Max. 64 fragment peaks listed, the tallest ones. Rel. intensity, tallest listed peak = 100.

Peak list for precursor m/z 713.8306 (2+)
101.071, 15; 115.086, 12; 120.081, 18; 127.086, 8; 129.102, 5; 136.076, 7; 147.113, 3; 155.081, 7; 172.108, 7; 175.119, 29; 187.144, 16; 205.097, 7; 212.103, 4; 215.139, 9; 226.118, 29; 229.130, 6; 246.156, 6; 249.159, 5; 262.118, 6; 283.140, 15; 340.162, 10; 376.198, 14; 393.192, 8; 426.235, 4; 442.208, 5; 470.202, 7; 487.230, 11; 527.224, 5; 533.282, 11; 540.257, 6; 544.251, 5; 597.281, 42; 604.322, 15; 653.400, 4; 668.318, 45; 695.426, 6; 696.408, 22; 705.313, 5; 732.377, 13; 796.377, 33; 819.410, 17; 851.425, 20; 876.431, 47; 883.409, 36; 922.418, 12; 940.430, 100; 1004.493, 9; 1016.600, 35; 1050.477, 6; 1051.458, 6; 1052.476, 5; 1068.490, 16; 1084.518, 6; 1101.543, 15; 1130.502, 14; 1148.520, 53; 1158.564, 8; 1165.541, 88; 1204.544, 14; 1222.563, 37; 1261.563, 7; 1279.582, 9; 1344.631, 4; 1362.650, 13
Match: FGGPQGSQAGFM[Oxidation]AR
Confidence: 99%
Elemental formula: C61H91N19O19S | Cleavages seen: 13 of 13 | Source protein: Protein RTF1 homolog isoform X2 (LOC107766625, A0A1S3XLV7) | Position in protein: 611-624
Ions assigned: 940.430 y9, 1165.541 y11, 1148.520 y11-17, 876.431 y9-64, 668.318 y6, 597.281 y5, 1222.563 y12, 883.409 y8, 796.377 y7, 226.118 internal-PQ, 175.119 y1, 120.081 imm(F), 819.410 y8-64, 1068.490 y10, 604.322 y6-64, 1101.543 y11-64, 101.071 imm(Q), 283.140 internal-GPQ, 1204.544 y12-18, 732.377 y7-64, 922.418 y9-18, 487.230 b5, 533.282 y5-64, 340.162 internal-GGPQ, 1279.582 y13, 1004.493 y10-64, 393.192 y3, 127.086 internal-GP-28, 1158.564 y12-64, 1261.563 y13-18, 205.097 b2, 470.202 b5-17, 155.081 internal-GP, 246.156 y2, 262.118 b3, 1051.458 y10-17, 1050.477 y10-18, 229.130 y2-17, 540.257 y4, 705.313 p-17^2, 527.224 b6-17, 544.251 b6, 442.208 y8^2, 212.103 internal-GGP

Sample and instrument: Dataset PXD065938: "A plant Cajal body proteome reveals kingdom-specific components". The sample is from Nicotiana benthamiana. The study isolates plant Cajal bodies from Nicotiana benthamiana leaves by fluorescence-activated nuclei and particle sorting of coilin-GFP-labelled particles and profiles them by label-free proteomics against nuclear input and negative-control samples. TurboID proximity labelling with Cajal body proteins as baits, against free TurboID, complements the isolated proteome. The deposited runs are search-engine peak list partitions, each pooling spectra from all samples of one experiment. Sample conditions: material: leaf nuclear fractions and isolated Cajal bodies; extract: fluorescence-activated sorted nuclei and particles, crosslink reversed; method: label-free, Orbitrap Exploris 480, top20 HCD; pooled peak list. Enzyme: trypsin. Note that fragments of known charge are reported as if singly charged.